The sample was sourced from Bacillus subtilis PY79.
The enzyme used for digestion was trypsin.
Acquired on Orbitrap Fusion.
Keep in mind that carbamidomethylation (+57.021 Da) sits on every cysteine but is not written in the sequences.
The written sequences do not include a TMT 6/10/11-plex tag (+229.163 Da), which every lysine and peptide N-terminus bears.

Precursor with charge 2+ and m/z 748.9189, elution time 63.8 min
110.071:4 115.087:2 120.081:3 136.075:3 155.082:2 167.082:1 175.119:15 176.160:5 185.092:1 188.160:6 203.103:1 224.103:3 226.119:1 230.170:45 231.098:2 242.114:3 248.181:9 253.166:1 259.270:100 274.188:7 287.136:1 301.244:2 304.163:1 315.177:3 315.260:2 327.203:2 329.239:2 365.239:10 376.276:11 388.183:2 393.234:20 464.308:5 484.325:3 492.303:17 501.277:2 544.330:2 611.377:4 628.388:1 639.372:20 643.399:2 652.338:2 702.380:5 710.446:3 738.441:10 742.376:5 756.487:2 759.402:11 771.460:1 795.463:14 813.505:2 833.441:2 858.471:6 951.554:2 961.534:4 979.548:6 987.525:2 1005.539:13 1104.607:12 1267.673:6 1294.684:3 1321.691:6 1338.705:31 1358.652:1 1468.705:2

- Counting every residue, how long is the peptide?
  11 amino acid residues.

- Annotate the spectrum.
  175.119 (y1) | 304.163 (y2) | 702.380 (y6) | 759.402 (y7) | 858.471 (y8) | 1005.539 (y9) | 1104.607 (y10) | 393.234 (b1) | 492.303 (b2) | 639.372 (b3) | 738.441 (b4) | 795.463 (b5) | 979.548 (b7) | 287.136 (y2-NH3) | 388.183 (y3-NH3) | 742.376 (y7-NH3) | 987.525 (y9-H2O) | 961.534 (b7-H2O) | 365.239 (a1) | 464.308 (a2) | 611.377 (a3) | 710.446 (a4) | 951.554 (a7) | 224.103 (int(GPS-H2O)) | 242.114 (int(GPS)) | 120.081 (immonium F) | 136.075 (immonium Y) | 230.170 (cleaved tag)

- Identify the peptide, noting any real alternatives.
  YVFVGPSITER
How sure: 0.99

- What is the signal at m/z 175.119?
  The peak at m/z 175.119 is the ion y1, which here means the last residue (R), charge 1+.

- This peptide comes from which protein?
  Uncharacterized UDP-glucosyltransferase YojK (yojK, O31853), residues 207 to 217.